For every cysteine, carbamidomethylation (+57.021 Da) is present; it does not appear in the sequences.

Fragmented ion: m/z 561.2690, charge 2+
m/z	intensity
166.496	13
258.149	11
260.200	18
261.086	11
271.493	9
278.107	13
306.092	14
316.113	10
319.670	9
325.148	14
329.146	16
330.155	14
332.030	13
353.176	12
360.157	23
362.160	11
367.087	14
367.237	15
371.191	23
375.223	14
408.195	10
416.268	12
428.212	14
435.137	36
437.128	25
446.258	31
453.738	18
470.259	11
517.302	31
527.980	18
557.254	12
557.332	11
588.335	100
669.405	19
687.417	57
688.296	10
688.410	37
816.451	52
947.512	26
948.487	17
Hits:
1. [Carbamyl]-MMEVAAADIK (confidence 80%)
Observed mass: 1120.523 Da
Ion assignments:
166.496	13	n/a
258.149	11	n/a
260.200	18	y2
261.086	11	n/a
271.493	9	n/a
278.107	13	n/a
306.092	14	b2
316.113	10	n/a
319.670	9	n/a
325.148	14	n/a
329.146	16	int(AAAD)
330.155	14	n/a
332.030	13	n/a
353.176	12	n/a
360.157	23	int(MEV)
362.160	11	n/a
367.087	14	n/a
367.237	15	n/a
371.191	23	int(EVAA)
375.223	14	y3
408.195	10	n/a
416.268	12	n/a
428.212	14	n/a
435.137	36	b3
437.128	25	n/a
446.258	31	y4
453.738	18	n/a
470.259	11	n/a
517.302	31	y5
527.980	18	n/a
557.254	12	n/a
557.332	11	n/a
588.335	100	y6
669.405	19	y7-H2O
687.417	57	y7
688.296	10	n/a
688.410	37	n/a
816.451	52	y8
947.512	26	n/a
948.487	17	n/a

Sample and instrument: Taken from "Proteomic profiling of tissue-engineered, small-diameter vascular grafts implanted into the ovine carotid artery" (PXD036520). organism=Ovis aries. enzyme=trypsin. Spectra were acquired on timsTOF Pro.